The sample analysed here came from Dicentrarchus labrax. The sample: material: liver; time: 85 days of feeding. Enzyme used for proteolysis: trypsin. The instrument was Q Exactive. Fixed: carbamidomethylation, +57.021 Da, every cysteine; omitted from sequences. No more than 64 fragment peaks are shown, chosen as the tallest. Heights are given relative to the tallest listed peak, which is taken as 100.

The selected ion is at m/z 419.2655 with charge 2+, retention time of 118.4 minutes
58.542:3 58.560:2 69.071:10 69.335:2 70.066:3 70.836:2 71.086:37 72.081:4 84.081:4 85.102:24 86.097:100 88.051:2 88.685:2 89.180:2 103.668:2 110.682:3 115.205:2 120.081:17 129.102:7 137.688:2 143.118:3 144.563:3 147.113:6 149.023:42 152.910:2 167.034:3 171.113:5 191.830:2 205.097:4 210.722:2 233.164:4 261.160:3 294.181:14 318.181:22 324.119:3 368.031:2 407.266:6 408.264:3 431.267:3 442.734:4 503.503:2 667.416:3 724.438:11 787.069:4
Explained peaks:
m/z 147.113: y1
m/z 294.181: y2
m/z 407.266: y3
m/z 667.416: y5
m/z 724.438: y6
m/z 171.113: b2
m/z 318.181: b3
m/z 431.267: b4
m/z 129.102: y1-H2O
m/z 143.118: a2
m/z 205.097: GF internal
m/z 233.164: FL-CO internal
m/z 261.160: FL internal
m/z 84.081: immonium K-NH3
m/z 86.097: immonium L/I
m/z 120.081: immonium F
Proposed sequence: IGFLLFK
Assignment confidence: high, 99%
Formula: C44H68N8O8
Calculated mass: 836.5160 Da
Mass error: +0.5 ppm
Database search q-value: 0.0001